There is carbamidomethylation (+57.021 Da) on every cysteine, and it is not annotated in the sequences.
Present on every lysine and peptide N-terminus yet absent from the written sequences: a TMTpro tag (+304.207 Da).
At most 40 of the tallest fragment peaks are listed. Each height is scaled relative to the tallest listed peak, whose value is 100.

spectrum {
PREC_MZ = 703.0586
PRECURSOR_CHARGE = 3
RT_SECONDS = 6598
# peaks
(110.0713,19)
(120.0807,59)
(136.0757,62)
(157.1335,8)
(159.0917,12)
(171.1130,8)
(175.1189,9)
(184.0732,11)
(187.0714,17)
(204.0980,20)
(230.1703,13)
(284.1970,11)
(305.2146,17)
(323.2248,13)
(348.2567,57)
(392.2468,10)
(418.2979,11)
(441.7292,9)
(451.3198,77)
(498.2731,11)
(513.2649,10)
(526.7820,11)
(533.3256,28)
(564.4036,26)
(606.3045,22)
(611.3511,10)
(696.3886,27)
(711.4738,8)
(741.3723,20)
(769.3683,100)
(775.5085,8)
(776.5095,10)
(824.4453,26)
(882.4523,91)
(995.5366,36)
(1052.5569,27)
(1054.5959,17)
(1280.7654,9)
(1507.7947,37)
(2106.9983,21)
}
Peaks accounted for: y2 = 204.0980, b3 = 606.3045, b4 = 769.3683, b5 = 882.4523, b6 = 995.5366, b7 = 1052.5569, b11 = 1507.7947, y2-NH3 = 187.0714, a4 = 741.3723, int. LG = 171.1130, int. LLG = 284.1970, imm. Y = 136.0757, intact tag = 305.2146
Candidate: EDGYLLGLDNLIGILAN, probable
Mods: only the fixed ones; Theoretical neutral mass: 2106.1533 Da; Precursor mass error: +0.3 ppm; Bond coverage: 7 of 16; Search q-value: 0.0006; Taxon: Rattus norvegicus; Observed mass: 2106.154 Da; Stretches of unproven order: E1-G3, L8-L11, I12-L15, A16-N17

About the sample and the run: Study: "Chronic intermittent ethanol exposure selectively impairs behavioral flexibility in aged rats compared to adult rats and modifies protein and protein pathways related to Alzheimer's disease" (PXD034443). Source species: Rattus norvegicus. Recorded for this sample: material: hippocampus; time: young adult (8 weeks old at start); tmt mix: ethanol gavage and water gavage rats; fraction: 8. Protease used: trypsin. For these measurements the instrument was Q Exactive HF.